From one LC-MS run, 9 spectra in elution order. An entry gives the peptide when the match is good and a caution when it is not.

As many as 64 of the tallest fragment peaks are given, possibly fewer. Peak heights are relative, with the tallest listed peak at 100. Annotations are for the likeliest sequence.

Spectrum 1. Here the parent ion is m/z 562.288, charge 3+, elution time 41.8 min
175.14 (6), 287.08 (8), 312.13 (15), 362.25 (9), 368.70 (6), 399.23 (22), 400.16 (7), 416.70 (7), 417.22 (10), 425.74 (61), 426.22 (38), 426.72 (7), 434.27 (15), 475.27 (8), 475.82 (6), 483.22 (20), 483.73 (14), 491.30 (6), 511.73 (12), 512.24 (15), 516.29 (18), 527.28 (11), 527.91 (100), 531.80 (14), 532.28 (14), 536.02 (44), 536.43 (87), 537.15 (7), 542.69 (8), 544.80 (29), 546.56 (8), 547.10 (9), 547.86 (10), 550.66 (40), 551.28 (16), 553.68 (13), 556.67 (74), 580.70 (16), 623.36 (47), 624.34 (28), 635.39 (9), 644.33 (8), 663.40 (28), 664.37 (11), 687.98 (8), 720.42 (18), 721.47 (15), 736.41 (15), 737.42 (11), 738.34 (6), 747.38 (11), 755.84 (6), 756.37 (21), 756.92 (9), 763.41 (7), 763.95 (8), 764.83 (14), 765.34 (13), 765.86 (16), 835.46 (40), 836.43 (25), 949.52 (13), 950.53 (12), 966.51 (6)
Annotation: y1 +R at 175.14 | y3 +SH at 399.23 | y4 +H at 536.43 | y5 +S at 623.36 | y6 +I at 736.41 | y6(2+) at 368.70 | y7(2+) +N at 425.74 | y8(2+) +N[+0.9840] at 483.22 | y9(2+) +G at 512.24 | b1 +[+304.2071]-G at 362.25 | b3 +PG at 516.29 | b4 +F at 663.40 | b5 +G at 720.42 | b6 +N[+0.9840] at 835.46 | b7 +N at 949.52 | b7(2+) at 475.27 | b8(2+) +I at 531.80 | b12(2+) at 756.37 | y7-H2O(2+) at 416.70 | y2 or y5(2+) at 312.13 | precursor-H2O(3+) at 556.67 | y3 13C at 400.16 | b4 13C at 664.37 | b6 13C at 836.43
Shortlist: {"[+304.2071]-GPGFGN[+0.9840]NISHSHR": "95%"}
Mods: a TMTpro tag on the N-terminus and deamidation on N6 | Taxon: Streptomyces formicae

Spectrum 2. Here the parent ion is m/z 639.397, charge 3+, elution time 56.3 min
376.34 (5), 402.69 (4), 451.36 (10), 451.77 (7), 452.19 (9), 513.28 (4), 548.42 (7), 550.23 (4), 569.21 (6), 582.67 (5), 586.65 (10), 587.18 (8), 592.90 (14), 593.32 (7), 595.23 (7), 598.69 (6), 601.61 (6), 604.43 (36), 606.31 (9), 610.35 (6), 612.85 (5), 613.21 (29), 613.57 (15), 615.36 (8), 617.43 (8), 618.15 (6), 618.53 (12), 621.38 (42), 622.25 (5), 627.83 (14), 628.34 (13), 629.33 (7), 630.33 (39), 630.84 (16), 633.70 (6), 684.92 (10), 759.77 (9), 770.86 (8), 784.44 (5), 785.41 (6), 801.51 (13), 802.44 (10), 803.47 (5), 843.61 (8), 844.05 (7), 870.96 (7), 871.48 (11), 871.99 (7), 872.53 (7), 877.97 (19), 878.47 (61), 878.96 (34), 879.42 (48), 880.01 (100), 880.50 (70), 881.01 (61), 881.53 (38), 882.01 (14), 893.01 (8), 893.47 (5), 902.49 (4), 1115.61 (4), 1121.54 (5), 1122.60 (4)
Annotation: y1 +K[+304.2071] at 451.36 | y2 +P at 548.42 | y4 +PR at 801.51 | y8(2+) at 621.38 | y11(2+) +NAN at 770.86 | b1 +[+304.2071]-A at 376.34 | b6 at 902.49 | b6(2+) at 451.77 | b9(2+) +LVP at 606.31 | b5-H2O at 785.41
Shortlist: {"[+304.2071]-ANANQVLVPRPK[+304.2071] picked at isotope +1": "65%"}

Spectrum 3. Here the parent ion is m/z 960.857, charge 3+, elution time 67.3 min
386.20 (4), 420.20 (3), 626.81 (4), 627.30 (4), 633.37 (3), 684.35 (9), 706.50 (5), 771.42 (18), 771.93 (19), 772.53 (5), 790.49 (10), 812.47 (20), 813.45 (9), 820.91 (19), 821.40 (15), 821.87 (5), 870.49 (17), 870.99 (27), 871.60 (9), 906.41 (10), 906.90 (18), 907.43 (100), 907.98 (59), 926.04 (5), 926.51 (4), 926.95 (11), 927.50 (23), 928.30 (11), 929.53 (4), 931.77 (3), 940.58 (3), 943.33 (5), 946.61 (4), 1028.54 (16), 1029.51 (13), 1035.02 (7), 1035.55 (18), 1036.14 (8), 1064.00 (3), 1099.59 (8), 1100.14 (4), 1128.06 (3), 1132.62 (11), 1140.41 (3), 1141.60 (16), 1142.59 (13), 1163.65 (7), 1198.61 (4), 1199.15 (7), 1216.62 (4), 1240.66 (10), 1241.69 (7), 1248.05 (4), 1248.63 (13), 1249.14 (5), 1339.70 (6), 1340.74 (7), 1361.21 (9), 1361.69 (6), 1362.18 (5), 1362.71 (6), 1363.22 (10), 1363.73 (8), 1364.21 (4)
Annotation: y4 at 386.20 | y7 +AAV at 627.30 | y8 +G at 684.35 | y10 +GA at 812.47 | y11 +D at 927.50 | y12 +T at 1028.54 | y13 +L at 1141.60 | y14 +V at 1240.66 | b1 +[+304.2071]-D at 420.20 | b10(2+) at 820.91 | b11(2+) +V at 870.49 | b12(2+) +L at 926.95 | b14(2+) +TD at 1035.55 | b16(2+) +GA at 1099.59 | b19(2+) +GAA at 1198.61 | b20(2+) +V at 1248.63 | y17(2+) or b9(2+) at 771.42 | y10 13C at 813.45 | y12 13C at 1029.51 | y13 13C at 1142.59 | y14 13C at 1241.69
Shortlist: {"[+304.2071]-DK[+304.2071]GELTSSDVVLTDGAGAAVGPGR": "99%"}
Mods: a TMTpro tag on the N-terminus and a TMTpro tag on K2 | Taxon: Streptomyces formicae

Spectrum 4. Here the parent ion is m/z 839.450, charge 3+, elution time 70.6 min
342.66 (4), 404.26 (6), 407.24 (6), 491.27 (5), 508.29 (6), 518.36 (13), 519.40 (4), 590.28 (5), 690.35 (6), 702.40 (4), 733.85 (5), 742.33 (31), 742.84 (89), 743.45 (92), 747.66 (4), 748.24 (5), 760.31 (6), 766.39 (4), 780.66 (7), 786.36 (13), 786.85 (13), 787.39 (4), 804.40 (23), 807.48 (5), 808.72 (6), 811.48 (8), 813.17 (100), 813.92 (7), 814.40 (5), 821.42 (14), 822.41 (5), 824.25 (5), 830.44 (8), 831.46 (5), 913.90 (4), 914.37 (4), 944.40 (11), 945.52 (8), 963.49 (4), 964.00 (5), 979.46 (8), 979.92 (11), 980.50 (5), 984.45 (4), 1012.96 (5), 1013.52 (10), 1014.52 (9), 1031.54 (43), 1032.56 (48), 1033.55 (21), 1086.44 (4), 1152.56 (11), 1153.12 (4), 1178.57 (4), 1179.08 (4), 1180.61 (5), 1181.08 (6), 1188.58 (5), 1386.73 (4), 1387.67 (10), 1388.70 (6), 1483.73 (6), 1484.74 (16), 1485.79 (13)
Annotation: y5 at 491.27 | y6 +V at 590.28 | y8 +AV at 760.31 | y10 +SH at 984.45 | y12 +GF at 1188.58 | y14 +PT at 1386.73 | y15 +P at 1483.73 | y15(2+) at 742.84 | y16(2+) +S at 786.36 | b1 +[+304.2071]-V at 404.26 | b2 +N at 518.36 | b4 +PS at 702.40 | b6 +EL at 944.40 | b7 +S at 1031.54 | y8-NH3 at 743.45 | b7-H2O at 1013.52 | b2 13C at 519.40 | b6 13C at 945.52
Shortlist: {"[+304.2071]-VNPSELSPPTGFSHAVVATGSR picked at isotope +2": "99%"}
Mods: a TMTpro tag on the N-terminus | Taxon: Streptomyces formicae

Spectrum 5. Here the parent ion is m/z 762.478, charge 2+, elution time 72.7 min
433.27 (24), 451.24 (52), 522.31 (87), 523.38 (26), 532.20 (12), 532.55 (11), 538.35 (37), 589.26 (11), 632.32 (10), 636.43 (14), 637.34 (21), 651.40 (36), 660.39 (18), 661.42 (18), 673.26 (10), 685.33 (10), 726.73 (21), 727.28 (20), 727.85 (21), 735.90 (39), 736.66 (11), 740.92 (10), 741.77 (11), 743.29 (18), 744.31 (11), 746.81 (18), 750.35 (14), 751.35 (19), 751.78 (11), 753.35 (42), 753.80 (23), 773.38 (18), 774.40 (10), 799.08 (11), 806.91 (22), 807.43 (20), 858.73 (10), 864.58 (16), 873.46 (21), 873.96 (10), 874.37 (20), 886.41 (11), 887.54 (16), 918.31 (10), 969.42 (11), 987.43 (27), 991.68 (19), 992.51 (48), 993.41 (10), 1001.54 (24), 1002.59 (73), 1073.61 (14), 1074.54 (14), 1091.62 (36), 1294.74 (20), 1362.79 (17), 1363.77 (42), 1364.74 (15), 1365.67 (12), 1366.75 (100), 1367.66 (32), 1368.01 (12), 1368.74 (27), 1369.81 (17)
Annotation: y1 +K[+304.2071] at 451.24 | y2 +A at 522.31 | y3 +D at 637.34 | y4 +L at 750.35 | y7 +GAL at 991.68 | b1 +[+304.2071]-Q at 433.27 | b2 +V at 532.20 | b3 +G at 589.26 | b4 +A at 660.39 | b5 +L at 773.38 | b6 +L at 886.41 | b7 +D at 1001.54 | y8-NH3 at 1073.61 | a4 at 632.32 | precursor-H2O(2+) at 753.35 | y2 13C at 523.38 | b5 13C at 774.40
Shortlist: {"[+304.2071]-QVGALLDAK[+304.2071] picked at isotope +1": "99%"}
Mods: a TMTpro tag on the N-terminus and a TMTpro tag on K9 | Taxon: Streptomyces formicae

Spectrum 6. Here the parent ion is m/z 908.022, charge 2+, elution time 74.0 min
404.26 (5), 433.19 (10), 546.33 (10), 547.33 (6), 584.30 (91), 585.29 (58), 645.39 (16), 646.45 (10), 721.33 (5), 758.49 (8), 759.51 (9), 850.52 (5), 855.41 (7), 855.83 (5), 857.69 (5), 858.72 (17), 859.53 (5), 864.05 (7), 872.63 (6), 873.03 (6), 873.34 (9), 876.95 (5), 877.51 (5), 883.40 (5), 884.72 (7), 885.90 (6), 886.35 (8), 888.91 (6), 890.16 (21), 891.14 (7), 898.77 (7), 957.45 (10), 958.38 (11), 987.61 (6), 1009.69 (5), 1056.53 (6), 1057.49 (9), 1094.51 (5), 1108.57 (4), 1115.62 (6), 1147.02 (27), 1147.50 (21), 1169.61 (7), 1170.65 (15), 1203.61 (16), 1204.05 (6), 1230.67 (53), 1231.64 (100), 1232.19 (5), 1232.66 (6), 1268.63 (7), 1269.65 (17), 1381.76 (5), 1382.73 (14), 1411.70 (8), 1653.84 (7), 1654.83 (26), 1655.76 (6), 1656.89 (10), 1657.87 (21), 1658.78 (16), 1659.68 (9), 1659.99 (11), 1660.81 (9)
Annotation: y6 at 584.30 | y9 +EED at 957.45 | y10 +V at 1056.53 | y11 +L at 1169.61 | y12 +V at 1268.63 | b1 +[+304.2071]-Q at 433.19 | b2 +I at 546.33 | b3 +V at 645.39 | b4 +L at 758.49 | b5 +V at 857.69 | b7 +EE at 1115.62 | b8 +D at 1230.67
Shortlist: {"[+304.2071]-QIVLVEEDPAAVAR picked at isotope +1": "99%"}
Mods: a TMTpro tag on the N-terminus | Taxon: Streptomyces formicae

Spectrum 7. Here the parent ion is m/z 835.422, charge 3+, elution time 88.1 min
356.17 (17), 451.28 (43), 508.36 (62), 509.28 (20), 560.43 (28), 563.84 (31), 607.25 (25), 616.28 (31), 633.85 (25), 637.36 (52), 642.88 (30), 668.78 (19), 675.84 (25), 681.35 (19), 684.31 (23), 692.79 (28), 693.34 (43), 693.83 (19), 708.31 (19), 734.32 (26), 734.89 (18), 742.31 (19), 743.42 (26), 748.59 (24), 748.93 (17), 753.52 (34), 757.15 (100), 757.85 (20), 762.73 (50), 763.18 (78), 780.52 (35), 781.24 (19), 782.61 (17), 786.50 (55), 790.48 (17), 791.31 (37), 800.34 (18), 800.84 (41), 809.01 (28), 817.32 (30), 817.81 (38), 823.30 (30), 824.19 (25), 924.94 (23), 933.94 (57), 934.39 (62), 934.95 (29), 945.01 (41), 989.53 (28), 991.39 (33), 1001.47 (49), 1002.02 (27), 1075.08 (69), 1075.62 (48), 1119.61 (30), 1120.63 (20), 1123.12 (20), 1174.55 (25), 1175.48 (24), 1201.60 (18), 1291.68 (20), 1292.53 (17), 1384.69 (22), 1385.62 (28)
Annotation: y3 +HAE at 356.17 | y5 +IF at 616.28 | y8 +YPD at 991.39 | y9 +Q at 1119.61 | y9(2+) at 560.43 | y11 +AT at 1291.68 | b6 at 989.53 | b7(2+) +H at 563.84 | b8(2+) +S at 607.25 | b9(2+) +A at 642.88 | b10 +T at 1385.62 | b10(2+) at 693.34 | b14(2+) at 945.01 | b15(2+) +I at 1001.47 | b16(2+) +F at 1075.08 | b17(3+) +H at 762.73 | b18(3+) +A at 786.50 | b9-H2O(2+) at 633.85 | b10-H2O(2+) at 684.31 | b11-H2O(2+) at 748.59 | a4 at 790.48 | y9 13C at 1120.63 | y11 13C at 1292.53
Shortlist: {"[+304.2071]-LTIWGNHSATQYPDIFHAE": "99%"}
Mods: a TMTpro tag on the N-terminus | Taxon: Streptomyces formicae

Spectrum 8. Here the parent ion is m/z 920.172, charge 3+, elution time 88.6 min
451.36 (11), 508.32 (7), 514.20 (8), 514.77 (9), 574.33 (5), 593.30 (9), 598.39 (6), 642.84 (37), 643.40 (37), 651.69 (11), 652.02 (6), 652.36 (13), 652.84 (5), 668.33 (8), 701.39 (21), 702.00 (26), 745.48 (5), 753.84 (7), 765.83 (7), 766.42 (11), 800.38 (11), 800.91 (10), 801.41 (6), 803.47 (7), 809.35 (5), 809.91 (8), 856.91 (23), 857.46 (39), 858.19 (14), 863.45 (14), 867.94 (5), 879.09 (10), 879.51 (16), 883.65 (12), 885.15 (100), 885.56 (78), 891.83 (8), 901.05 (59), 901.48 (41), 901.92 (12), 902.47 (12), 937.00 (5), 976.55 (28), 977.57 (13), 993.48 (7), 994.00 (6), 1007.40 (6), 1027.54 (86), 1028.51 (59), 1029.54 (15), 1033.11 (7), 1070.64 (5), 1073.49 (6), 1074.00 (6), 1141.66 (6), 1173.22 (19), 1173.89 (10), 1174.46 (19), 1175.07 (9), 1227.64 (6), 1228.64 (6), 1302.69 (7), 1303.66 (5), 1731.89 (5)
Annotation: y1 +K[+304.2071] at 451.36 | y2 +F at 598.39 | y3 +M[+15.9949] at 745.48 | y6 +PNA at 1027.54 | y8 +SL at 1227.64 | y13(2+) at 857.46 | b5 at 803.47 | b10 at 1302.69 | b10(2+) at 652.36 | b11(2+) +V at 701.39 | b12(2+) +E at 765.83 | b13(2+) +S at 809.91 | b10-H2O(2+) at 642.84 | b13-H2O(2+) at 800.38 | y6 13C at 1028.51 | b10 13C at 1303.66
Shortlist: {"[+304.2071]-QGAIEIEGTVVESLPNAM[+15.9949]FK[+304.2071] picked at isotope +1": "90%"}
Mods: a TMTpro tag on the N-terminus, oxidation on M18 and a TMTpro tag on K20 | Taxon: Streptomyces formicae

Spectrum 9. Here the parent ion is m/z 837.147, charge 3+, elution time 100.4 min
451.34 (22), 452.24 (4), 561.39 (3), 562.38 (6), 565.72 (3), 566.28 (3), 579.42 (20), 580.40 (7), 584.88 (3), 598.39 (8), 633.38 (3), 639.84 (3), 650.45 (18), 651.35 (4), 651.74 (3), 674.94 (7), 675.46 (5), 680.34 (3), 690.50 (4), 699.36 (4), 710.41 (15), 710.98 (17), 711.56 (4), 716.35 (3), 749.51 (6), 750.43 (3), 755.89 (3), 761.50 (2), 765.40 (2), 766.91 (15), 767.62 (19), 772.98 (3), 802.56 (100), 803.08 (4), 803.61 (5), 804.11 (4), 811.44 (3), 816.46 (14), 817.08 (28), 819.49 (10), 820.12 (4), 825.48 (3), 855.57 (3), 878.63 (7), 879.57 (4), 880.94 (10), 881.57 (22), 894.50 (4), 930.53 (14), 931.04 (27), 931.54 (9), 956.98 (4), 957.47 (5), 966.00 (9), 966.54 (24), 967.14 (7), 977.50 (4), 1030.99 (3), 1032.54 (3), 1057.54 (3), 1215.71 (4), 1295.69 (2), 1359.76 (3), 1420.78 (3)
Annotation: y1 +K[+304.2071] at 451.34 | y2 +Q at 579.42 | y3 +A at 650.45 | y4 +V at 749.51 | y5 +E at 878.63 | y10(2+) at 690.50 | b10(2+) at 674.94 | b11(2+) +A at 710.41 | b12(2+) +L at 766.91 | b13(2+) +V at 816.46 | b14(2+) +E at 880.94 | b15(2+) +V at 930.53 | b16(2+) +A at 966.00 | y2-H2O at 561.39 | y2-NH3 at 562.38 | y3-NH3 at 633.38 | y9-NH3 at 1215.71 | y1 13C at 452.24 | y2 13C at 580.40 | y3 13C at 651.35 | y4 13C at 750.43 | y5 13C at 879.57
Shortlist: {"[+304.2071]-LAVNDQNAFAALVEVAQK[+304.2071]": "90%"}
Mods: a TMTpro tag on the N-terminus and a TMTpro tag on K18 | Taxon: Streptomyces formicae

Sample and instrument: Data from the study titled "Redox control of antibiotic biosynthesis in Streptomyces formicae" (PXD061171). Source species: Streptomyces formicae. Experimental condition: material: whole-cell biomass; medium: SFM agar; time: 5 days growth. The protein sample was treated with trypsin for digestion. Instrument used: Orbitrap Eclipse. Fragmentation used: CID. Fragments were measured at unit resolution, so match them within 0.5 m/z.